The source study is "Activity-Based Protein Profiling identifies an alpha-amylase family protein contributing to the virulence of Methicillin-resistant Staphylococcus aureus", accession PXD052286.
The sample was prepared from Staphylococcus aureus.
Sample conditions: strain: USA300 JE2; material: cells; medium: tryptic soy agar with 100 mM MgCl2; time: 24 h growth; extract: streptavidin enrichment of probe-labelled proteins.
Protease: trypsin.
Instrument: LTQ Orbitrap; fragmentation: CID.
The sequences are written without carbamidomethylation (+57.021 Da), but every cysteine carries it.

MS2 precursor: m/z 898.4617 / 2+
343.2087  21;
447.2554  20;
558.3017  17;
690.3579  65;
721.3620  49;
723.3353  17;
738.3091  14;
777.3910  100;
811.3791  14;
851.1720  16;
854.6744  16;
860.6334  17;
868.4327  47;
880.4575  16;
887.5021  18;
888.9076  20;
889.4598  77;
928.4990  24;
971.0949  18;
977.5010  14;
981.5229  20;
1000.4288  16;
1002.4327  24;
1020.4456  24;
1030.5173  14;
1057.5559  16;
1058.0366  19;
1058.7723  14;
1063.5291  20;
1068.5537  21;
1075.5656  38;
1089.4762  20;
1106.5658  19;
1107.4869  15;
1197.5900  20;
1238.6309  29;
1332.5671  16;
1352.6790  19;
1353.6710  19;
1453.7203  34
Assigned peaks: 343.2087 -> y3, 558.3017 -> y5, 721.3620 -> y6, 868.4327 -> y7, 981.5229 -> y8, 1068.5537 -> y9, 1197.5900 -> y10, 928.4990 -> b9, 1075.5656 -> b10, 1238.6309 -> b11, 1352.6790 -> b12, 1453.7203 -> b13, 1057.5559 -> b10-H2O, 889.4598 -> p-H2O 2+, 1353.6710 -> b12 13C
Ranked matches: {"GTDILVESLFYNTPAR": "99%"}
PTMs: none | Monoisotopic mass: 1794.9152 Da | Bond coverage: 8 of 15 | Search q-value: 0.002 | Source protein: DNA mismatch repair protein MutL (mutL, P65491) | Location: 141-156 | Order not shown by the fragments: G1-V6, P14-R16